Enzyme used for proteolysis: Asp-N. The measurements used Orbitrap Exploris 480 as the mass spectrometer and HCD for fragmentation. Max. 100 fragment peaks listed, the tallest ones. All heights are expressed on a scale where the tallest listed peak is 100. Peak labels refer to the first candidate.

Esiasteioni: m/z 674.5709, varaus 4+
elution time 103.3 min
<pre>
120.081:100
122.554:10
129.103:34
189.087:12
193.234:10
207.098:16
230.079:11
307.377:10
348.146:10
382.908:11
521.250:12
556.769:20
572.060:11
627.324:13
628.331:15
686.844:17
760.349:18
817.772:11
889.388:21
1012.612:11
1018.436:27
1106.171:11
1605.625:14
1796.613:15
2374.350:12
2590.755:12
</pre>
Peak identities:
y2 +TS	207.098
b8	760.349
b9 +E	889.388
b10 +E	1018.436
y2-H2O	189.087
imm. F	120.081
Candidate: DGLKGSSDEEFAAALYHFNHSLVTS, weak, 60%
Observed mass: 2694.254 Da